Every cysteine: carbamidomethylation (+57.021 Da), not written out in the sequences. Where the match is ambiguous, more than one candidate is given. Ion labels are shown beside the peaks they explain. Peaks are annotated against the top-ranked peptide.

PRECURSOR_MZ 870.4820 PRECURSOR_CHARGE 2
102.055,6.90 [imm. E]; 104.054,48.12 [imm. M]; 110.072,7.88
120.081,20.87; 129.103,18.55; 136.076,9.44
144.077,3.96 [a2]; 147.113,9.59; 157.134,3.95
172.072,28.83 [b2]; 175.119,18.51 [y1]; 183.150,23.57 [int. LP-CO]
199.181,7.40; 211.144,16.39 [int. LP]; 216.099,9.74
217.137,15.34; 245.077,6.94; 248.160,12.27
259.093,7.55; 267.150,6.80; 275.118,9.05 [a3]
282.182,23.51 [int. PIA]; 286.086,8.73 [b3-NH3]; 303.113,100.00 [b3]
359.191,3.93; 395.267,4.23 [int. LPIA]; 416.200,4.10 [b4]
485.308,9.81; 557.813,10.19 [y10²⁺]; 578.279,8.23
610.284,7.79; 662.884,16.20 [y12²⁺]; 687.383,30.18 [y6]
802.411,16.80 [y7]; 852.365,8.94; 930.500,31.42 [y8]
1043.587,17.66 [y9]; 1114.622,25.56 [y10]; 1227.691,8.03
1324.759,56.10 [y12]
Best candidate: NGMLPIAIKDQAALER (0.99)
Mods: none | Calculated mass: 1738.9400 Da | Mass error: +5.4 ppm | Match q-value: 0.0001 | Species: Neurospora crassa | Precursor neutral mass: 1738.949 Da | Residues the ladder does not order: N1-G2, P5-I6, Q11-E15

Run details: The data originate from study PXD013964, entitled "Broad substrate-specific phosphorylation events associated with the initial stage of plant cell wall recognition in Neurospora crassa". Organism of origin: Neurospora crassa. Sample details: strain: FGSC 2489; genotype: wild type; medium: Vogel's salts, pre-grown on 2% sucrose; treatment: D-xylose; dose: 2 mM; time: 2 minute. Protein cleavage by trypsin. The instrument in this experiment was Q Exactive.